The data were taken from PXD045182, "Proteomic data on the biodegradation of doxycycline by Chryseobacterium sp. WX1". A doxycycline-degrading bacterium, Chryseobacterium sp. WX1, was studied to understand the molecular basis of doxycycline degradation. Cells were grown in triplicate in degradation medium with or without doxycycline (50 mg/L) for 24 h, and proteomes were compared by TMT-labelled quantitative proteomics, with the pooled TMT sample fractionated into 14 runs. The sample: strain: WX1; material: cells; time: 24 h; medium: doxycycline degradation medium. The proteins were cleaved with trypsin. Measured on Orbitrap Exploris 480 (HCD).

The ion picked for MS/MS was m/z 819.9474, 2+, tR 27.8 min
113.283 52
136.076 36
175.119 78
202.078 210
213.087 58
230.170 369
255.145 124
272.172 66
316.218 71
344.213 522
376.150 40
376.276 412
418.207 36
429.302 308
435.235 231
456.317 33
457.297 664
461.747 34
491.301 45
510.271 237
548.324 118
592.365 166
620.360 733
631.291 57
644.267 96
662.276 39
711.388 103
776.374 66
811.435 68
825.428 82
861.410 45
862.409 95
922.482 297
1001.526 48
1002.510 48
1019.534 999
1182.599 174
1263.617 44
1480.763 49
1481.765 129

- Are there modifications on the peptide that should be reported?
  Yes, namely a TMT 6/10/11-plex tag on the N-terminus and a TMT 6/10/11-plex tag on K10.

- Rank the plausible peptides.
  {"(+229.16)-NIYPPNYGDK(+229.16)": "99%"}

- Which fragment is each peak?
  376.276 = y1; 491.301 = y2; 548.324 = y3; 711.388 = y4; 825.428 = y5; 922.482 = y6; 461.747 = y6^2; 1019.534 = y7; 510.271 = y7^2; 1182.599 = y8; 344.213 = b1; 457.297 = b2; 620.360 = b3; 1263.617 = b9; 1001.526 = y7-H2O; 1002.510 = y7-NH3; 316.218 = a1; 429.302 = a2; 592.365 = a3; 811.435 = p-NH3^2; 644.267 = internal-PPNYGD; 136.076 = imm. Y; 230.170 = cleaved tag

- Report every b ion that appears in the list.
  b1, b2, b3 and b9.

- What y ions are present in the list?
  y1, y2, y3, y4, y5, y6, y7 and y8.

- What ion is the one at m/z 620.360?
  That's b3 at m/z 620.360, in other words the first 3 residues (NIY), charge 1+.